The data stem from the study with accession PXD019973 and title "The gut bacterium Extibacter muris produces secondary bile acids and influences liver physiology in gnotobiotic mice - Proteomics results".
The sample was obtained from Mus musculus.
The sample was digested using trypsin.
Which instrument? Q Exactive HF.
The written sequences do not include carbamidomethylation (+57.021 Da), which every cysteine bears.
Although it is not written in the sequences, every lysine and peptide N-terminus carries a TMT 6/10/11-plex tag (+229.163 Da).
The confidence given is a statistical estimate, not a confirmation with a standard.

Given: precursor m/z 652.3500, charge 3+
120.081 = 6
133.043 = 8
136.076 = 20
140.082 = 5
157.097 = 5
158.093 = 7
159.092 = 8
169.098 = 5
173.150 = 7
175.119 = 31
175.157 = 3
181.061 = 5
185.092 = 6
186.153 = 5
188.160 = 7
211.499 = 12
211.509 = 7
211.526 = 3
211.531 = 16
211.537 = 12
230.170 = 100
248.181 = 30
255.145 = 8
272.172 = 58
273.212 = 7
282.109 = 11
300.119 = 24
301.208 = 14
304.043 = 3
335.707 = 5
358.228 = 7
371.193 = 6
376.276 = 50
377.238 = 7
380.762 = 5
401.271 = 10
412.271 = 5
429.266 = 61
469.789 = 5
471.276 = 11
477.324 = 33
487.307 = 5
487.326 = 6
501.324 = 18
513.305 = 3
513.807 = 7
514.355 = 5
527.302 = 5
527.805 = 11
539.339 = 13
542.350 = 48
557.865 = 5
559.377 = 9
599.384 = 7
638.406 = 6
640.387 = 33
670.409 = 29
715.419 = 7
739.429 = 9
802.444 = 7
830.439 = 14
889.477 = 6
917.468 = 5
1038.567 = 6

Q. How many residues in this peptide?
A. 14 amino acid residues.

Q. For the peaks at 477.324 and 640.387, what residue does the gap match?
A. The interval measures 163.063 and matches tyrosine (Y), residue mass 163.063.

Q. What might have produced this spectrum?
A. AGALQCSPSDVYTK
Certainty: 0.99
Could also be: none close

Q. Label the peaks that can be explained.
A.
230.17 whole tag
429.27 b3
376.28 y1
542.35 b4
640.39 y3
477.32 y2
670.41 b5
300.12 internal PSD
136.08 Y immonium
830.44 b6
301.21 b1
282.11 internal PSD-H2O
401.27 a3
133.04 C(cam) immonium
358.23 b2
273.21 a1
802.44 a6
1038.57 y7
889.48 a7
514.36 a4
917.47 b7

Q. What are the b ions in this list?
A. b1, b2, b3, b4, b5, b6 and b7.